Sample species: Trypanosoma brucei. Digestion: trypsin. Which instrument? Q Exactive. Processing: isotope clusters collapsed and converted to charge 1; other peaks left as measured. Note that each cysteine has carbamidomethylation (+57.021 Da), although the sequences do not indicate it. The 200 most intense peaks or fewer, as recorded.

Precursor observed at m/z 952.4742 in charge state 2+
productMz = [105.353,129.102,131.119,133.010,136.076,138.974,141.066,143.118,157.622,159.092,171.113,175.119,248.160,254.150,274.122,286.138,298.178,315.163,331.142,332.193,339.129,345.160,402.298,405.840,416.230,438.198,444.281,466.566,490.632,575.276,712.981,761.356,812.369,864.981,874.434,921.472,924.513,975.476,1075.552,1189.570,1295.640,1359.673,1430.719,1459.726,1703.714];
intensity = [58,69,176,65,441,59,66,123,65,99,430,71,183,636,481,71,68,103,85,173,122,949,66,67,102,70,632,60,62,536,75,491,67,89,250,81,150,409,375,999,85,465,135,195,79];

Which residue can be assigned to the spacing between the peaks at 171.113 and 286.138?
Gap 115.025: aspartate (D), residue mass 115.027.

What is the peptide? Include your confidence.
VADSTAGIDVTLWNENAK
Estimated confidence: 99%

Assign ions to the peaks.
y3+ +NAK: 332.193
y5+ +NE: 575.276
y6+ +W: 761.356
y7+ +L: 874.434
y8+ +T: 975.476
y10+ +DV: 1189.570
y12+ +GI: 1359.673
y13+ +A: 1430.719
b2+ +VA: 171.113
b3+ +D: 286.138
y1-H2O+: 129.102
y3-NH3+: 315.163
b9-H2O+: 812.369
a2+: 143.118
imm. W: 159.092

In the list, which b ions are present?
b2 and b3.

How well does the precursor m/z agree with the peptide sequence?
Calculated m/z: 952.4734; error: +0.8 ppm.

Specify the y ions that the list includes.
y3, y5, y6, y7, y8, y10, y12 and y13.

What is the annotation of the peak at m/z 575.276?
The peak at m/z 575.276 comes from y5+, that is, the last 5 residues (NENAK), charge 1+.